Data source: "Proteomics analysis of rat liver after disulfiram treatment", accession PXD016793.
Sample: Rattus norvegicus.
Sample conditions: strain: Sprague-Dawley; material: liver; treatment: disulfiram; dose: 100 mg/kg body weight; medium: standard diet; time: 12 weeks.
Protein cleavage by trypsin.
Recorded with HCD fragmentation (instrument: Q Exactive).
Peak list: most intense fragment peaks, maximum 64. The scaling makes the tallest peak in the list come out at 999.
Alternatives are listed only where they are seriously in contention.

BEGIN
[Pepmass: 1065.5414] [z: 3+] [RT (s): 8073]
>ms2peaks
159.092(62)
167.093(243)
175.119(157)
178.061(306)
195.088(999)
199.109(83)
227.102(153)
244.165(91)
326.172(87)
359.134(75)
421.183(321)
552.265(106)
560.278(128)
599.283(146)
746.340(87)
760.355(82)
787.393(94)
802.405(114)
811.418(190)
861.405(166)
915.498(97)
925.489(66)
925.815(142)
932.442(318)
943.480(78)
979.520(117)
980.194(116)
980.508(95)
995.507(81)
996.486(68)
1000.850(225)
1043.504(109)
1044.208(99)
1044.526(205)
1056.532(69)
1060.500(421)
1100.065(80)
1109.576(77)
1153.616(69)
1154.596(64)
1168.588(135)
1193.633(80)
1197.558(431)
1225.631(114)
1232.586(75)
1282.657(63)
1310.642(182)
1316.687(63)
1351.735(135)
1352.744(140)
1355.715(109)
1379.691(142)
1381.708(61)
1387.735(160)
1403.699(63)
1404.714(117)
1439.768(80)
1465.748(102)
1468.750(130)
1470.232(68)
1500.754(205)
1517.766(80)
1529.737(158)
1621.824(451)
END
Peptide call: GHPEPLDLHLGM[+15.9949]FLPTLLHQATAEQQER, 0.99
Chemical formula: C141H220N40O43S | Theoretical neutral mass: 3193.5979 Da | Explained intensity: 61% | Cleavages seen: 16 of 27 | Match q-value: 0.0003
Peak assignments: 167.093: a2; 175.119: y1; 195.088: b2; 199.109: internal PT; 227.102: internal PE; 326.172: internal PLD; 421.183: b4; 552.265: internal PEPLD; 560.278: y4; 599.283: y10++; 746.340: b7; 760.355: y6; 787.393: b14++; 802.405: y14-H2O++; 811.418: y14++; 861.405: y7; 932.442: y8; 996.486: b9; 1000.850: y26+++; 1044.208: p-CH4SO+++; 1060.500: y9; 1100.065: y19++; 1109.576: b10; 1168.588: y20++; 1197.558: y10; 1282.657: y22++; 1310.642: y11; 1500.754: y26++; 1621.824: y14